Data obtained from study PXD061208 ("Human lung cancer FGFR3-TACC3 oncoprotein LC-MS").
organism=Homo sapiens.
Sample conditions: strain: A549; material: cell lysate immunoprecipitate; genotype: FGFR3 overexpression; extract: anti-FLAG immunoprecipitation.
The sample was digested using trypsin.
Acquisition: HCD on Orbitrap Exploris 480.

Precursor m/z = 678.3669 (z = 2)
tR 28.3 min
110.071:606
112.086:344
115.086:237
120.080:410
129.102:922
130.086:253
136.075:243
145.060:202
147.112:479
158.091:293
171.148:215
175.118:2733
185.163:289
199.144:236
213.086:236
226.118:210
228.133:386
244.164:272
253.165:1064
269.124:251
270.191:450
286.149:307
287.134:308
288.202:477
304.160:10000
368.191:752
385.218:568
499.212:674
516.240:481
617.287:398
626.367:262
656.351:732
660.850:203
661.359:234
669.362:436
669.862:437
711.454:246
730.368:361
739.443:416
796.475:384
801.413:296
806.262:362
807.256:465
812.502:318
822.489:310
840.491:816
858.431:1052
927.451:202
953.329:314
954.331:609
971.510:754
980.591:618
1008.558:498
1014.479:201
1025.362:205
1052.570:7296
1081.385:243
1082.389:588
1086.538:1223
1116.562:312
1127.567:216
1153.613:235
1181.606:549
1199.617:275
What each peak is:
ion	m/z
immonium R-NH3	112.086
y(1)-NH3	158.091
y(1)	175.118
int. PD	213.086
b(2)-NH3	253.165
b(2)	270.191
y(2)-H2O	286.149
y(2)-NH3	287.134
y(2)	304.160
b(3)-NH3	368.191
b(3)	385.218
y(4)-NH3	499.212
y(4)	516.240
y(5)	617.287
prec-H2O 2+	669.362
prec-H2O 2+ iso1	669.862
y(6)	730.368
b(7)	739.443
y(7)	801.413
b(8)	840.491
y(8)	858.431
y(9)	971.510
b(10)	1052.570
y(10)	1086.538
a(11)	1153.613
b(11)	1181.606
Peptide matches:
1. LRDLGALTPDER | 99%
Elemental formula: C57H98N18O20 | Calculated monoisotopic mass: 1354.7205 Da | Error: -0.9 ppm | Intensity explained: 71% | Cleavages seen: 9 of 11 | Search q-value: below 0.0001 | Precursor neutral mass: 1354.719 Da